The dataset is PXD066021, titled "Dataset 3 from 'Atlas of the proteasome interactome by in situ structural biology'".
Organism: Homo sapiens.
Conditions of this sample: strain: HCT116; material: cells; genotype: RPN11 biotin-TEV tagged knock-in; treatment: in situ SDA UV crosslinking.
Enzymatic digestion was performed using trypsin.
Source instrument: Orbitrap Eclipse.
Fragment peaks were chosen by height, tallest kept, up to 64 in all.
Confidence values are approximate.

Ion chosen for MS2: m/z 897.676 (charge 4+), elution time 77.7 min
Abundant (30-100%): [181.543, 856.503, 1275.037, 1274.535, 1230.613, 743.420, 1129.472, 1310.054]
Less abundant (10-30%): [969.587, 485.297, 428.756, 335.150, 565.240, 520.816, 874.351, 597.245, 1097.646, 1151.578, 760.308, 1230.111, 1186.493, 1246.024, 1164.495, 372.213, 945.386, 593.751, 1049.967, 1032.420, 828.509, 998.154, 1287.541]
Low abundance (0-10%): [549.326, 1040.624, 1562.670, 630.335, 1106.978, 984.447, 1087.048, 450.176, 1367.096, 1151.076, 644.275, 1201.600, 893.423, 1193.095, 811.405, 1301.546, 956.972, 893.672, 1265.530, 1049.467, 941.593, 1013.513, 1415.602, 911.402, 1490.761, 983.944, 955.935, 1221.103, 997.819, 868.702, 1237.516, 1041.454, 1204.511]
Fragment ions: 1129.472 (y10) | 1186.493 (y11 +G) | 1201.600 (b22++) | 1230.111 (b23++ +G) | 1193.095 (b22-NH3++) | 1221.103 (b23-H2O++) | 893.423 (p-NH3++++) | 893.672 (p-NH3++++ M+1) | 1230.613 (b23++ M+1)
Hits:
1) ARSELLTTVSLASM[Oxidation]QEESLLPEGEDTFLSESDS (prob. 30%)
Neutral mass: 3586.675 Da